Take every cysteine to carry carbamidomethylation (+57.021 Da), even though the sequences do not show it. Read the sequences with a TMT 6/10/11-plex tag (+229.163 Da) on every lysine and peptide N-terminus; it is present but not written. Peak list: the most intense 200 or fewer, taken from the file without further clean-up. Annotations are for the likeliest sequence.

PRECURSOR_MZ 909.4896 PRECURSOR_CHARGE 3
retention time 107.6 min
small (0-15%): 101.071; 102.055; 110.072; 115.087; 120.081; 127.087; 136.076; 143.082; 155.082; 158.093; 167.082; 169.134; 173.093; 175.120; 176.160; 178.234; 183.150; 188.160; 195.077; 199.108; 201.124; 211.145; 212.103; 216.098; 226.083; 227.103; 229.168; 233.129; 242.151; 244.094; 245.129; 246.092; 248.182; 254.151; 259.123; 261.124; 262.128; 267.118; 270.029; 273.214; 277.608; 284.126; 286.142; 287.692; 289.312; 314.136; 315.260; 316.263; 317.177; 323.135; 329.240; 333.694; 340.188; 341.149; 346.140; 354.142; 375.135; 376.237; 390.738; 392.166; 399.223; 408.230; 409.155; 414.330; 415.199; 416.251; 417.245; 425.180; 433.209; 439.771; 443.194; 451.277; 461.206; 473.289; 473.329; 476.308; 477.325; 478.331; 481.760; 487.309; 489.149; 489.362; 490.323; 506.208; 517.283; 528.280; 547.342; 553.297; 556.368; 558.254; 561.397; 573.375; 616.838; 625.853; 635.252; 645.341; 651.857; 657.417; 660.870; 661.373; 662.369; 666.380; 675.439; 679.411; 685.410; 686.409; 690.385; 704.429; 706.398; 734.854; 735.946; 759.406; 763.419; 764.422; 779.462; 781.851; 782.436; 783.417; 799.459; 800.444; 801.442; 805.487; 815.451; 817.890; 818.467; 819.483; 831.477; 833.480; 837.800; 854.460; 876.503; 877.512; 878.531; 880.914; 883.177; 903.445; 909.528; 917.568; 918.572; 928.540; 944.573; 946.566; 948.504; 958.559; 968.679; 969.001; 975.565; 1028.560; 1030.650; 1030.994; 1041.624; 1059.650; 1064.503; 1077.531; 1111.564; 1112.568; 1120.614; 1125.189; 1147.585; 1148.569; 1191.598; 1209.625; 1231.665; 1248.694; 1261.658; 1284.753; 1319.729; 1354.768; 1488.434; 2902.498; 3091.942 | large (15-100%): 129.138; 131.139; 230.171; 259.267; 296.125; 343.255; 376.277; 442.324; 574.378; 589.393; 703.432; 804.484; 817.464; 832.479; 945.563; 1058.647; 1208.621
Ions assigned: Imm-E 102.055, Imm-F 120.081, reporter 129.138, reporter 131.139, Imm-Y 136.076, internal-LP-CO 183.150, internal-PT 199.108, internal-LP 211.145, internal-NE-CO 216.098, internal-NE-H2O 226.083, internal-PE 227.103, whole tag 230.171, internal-PY-CO 233.129, internal-NE 244.094, internal-FP 245.129, internal-MN 246.092, internal-PY 261.124, internal-PY 13C 262.128, y3^2+ 287.692, internal-PES-H2O 296.125, internal-PES 314.136, a1 315.260, a1 13C 316.263, internal-NEP-H2O 323.135, internal-LPE 340.188, internal-NEP 341.149, b1 343.255, internal-MNE 375.135, y1 376.277, internal-PYM 392.166, internal-YMN 409.155, a2 414.330, b2 442.324, internal-PESF 461.206, y2 477.325, y2 13C 478.331, internal-PYMN 506.208, y3-H2O 556.368, internal-PESFP 558.254, a3 561.397, y3 574.378, b3 589.393, internal-PYMNE 635.252, a4 675.439, y4-H2O 685.410, y4-H2O 13C 686.409, b4 703.432, b4 13C 704.429, y5-H2O 799.459, y5-NH3 800.444, y5-NH3 13C 801.442, a5 804.484, a5 13C 805.487, b5-NH3 815.451, y5 817.464, y5 13C 818.467, b5 832.479, b5 13C 833.480, a6 917.568, a6 13C 918.572, b6-NH3 928.540, b6 945.563, b6 13C 946.566, y6 948.504, a7 1030.650, b7-NH3 1041.624, b7 1058.647, b7 13C 1059.650, y7 1111.564, y7 13C 1112.568, y8-NH3 1191.598, y8 1208.621, y8 13C 1209.625, b9 1284.753
Peptide call: LVFNEILPESFPYMNEPTK
ID confidence: 99%
Molecular formula: C122[13C]8H198N24[15N]2O35S
Calculated mass: 2725.4443 Da
Intensity explained: 72%
Bonds covered: 15 of 18
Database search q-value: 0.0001
Protein's organism: Bacillus subtilis
Neutral mass: 2725.447 Da

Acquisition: The sample under study is from Bacillus subtilis PY79. Recorded for this sample: strain: PY79; material: mature spores; extract: high pH reversed-phase peptide fraction; fraction: 5. Proteins were proteolysed with trypsin. Mass spectrometer used: Orbitrap Fusion.